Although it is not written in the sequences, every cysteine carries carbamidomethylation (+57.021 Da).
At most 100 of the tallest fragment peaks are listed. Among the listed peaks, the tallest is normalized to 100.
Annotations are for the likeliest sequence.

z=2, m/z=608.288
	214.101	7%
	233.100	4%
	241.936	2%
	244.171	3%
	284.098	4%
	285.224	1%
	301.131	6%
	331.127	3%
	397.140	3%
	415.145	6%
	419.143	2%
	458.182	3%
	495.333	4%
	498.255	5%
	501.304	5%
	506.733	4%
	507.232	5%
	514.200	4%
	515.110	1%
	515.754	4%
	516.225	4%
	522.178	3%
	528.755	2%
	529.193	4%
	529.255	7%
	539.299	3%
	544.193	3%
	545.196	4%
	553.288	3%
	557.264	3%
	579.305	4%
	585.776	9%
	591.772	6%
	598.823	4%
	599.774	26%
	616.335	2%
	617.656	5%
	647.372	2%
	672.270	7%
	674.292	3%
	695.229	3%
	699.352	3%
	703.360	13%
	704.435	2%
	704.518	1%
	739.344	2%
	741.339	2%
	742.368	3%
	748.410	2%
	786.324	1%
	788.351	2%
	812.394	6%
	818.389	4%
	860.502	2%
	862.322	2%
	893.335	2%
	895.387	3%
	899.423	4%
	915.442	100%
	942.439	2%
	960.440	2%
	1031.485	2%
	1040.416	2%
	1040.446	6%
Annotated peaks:
501.304: y4
616.335: y5 +D
703.360: y6 +S
818.389: y7 +D
915.442: y8 +P
301.131: b2 +WN
506.733: y9-NH3++
284.098: b2-NH3
599.774: precursor-NH3++
415.145: internal PDSD
544.193: internal PDSDE
507.232: y9-NH3++ isotope
Putative IDs:
- WNPDSDEKPK - near certain
Theoretical neutral mass: 1214.5568 Da
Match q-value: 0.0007
Protein: Succinate dehydrogenase [ubiquinone] iron-sulfur subunit, mitochondrial (CHLRE_06g264200v5, A8HX04)
Location: 65-74
Organism: Chlamydomonas reinhardtii
Measured neutral mass: 1214.561 Da

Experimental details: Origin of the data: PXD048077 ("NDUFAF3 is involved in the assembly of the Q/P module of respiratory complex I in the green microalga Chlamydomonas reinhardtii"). The sample comes from Chlamydomonas reinhardtii. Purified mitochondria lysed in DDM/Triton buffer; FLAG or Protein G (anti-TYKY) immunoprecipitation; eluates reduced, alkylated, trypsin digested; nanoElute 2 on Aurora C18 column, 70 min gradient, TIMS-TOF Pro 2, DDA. Recorded for this sample: material: purified mitochondria; extract: immunoprecipitation eluate. Digestion was done with trypsin. Recorded on Q Exactive.